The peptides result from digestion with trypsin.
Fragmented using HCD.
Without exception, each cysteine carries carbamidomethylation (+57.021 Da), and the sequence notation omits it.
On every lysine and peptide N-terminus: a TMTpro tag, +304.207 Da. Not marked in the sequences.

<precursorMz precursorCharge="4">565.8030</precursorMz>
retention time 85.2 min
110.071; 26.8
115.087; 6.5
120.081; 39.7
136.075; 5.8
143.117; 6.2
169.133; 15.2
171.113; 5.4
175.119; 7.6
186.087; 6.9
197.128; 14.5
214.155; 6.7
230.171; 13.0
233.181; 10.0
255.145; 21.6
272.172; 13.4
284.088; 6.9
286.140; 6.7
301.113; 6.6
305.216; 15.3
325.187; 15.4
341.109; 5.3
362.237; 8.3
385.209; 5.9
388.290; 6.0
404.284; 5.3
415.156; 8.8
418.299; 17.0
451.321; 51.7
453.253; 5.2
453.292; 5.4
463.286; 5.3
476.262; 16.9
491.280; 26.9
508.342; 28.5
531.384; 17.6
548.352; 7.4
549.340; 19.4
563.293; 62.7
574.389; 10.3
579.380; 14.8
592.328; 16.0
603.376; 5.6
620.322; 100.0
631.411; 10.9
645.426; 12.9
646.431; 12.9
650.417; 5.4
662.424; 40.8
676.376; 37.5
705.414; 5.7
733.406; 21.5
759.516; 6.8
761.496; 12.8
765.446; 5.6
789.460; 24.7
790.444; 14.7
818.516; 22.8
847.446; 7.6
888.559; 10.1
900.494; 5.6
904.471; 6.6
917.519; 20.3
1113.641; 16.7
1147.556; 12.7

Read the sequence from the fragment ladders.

In neutral form, the 4+ precursor at m/z 565.8030 has a mass of 2259.183 Da.

The y ladder begins at 19.018 (water plus a proton) and is read from the C-terminus:
y1 175.119: +156.101 = R
y2 272.172: +97.053 = P
y4 476.262: +204.090 = perhaps F + G (order unknown)
y5 563.293: +87.031 = S
y6 676.376: +113.083 = L/I
y7 789.460: +113.084 = L/I
y8 917.519: +128.059 = Q
y10 1113.641: +196.122 = perhaps P + V (order unknown)
Spacing between the final y ion and MH+: 1146.55 = a gap, not read here

b series | from N-terminus | start H+ (1.007):
b1 362.237: +361.230 = G with the terminal +304.21
b2 491.280: +129.043 = E
b3 620.322: +129.042 = E
b4 733.406: +113.084 = L/I
b(n) 847.446: +114.040 = tentatively N, or G + G
b(n) 904.471: +57.025 = G
b(n) 1147.556: +243.085 = perhaps D + Q, or E + N, or G + W (order unknown)

From these steps alone: GEEL<114.040>G<243.085><196.122>QLLS<204.090>PR. L stands for leucine or isoleucine, which have the same mass.

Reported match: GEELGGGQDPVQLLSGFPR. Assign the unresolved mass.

GG weighs 114.043, for the gap of 114.040.
QD weighs 243.086, for the gap of 243.085.
PV weighs 196.121, for the gap of 196.122.
GF weighs 204.090, for the gap of 204.090.
Whole peptide: calculated 2259.182 Da, measured 2259.183.

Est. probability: 0.99
Annotated peaks:
175.119,y1
272.172,y2
476.262,y4
563.293,y5
676.376,y6
789.460,y7
917.519,y8
1113.641,y10
362.237,b1
491.280,b2
620.322,b3
733.406,b4
847.446,b6
904.471,b7
1147.556,b9
255.145,y2-NH3
900.494,y8-NH3
463.286,a2
592.328,a3
705.414,a4
143.117,int LG-CO
169.133,int PV-CO
171.113,int LG
186.087,int GQ
197.128,int PV
301.113,int GQD
325.187,int PVQ
120.081,Imm-F
305.216,whole tag